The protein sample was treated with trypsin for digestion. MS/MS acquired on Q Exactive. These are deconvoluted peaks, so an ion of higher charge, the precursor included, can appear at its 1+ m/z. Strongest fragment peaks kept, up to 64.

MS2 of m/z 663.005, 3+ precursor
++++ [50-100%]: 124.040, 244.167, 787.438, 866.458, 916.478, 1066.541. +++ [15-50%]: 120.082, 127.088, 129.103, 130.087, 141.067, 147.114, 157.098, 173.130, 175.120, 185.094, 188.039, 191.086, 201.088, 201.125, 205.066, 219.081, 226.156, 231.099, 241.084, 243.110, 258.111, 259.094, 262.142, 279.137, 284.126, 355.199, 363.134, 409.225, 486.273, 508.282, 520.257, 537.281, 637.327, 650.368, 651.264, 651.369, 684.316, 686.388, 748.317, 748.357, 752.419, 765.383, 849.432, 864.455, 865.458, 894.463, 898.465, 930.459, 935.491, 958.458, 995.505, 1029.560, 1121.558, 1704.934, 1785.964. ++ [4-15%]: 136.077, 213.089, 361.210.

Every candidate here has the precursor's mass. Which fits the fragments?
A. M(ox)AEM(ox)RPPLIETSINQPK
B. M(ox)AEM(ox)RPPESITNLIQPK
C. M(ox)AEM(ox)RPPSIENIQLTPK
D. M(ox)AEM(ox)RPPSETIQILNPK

M(ox)AEM(ox)RPPLIETSINQPK (A). Matches (b and y ions) = 11 for A, 5 for B, 5 for C and 5 for D.

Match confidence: very high, 99%
Assigned peaks: y1-H2O = 129.103; y1-NH3 = 130.087; y1 = 147.114; a2 = 191.086; b2 = 219.081; y2-H2O = 226.156; y2 = 244.167; b3-CH4SO = 284.126; y3-NH3 = 355.199; y4 = 486.273; b5 = 651.264; b6-CH4SO = 684.316; y6 = 686.388; b6 = 748.317; y7 = 787.438; y8-H2O = 898.465; y8 = 916.478; a8 = 930.459; b8 = 958.458; y9 = 1029.560; y15-CH4SO = 1704.934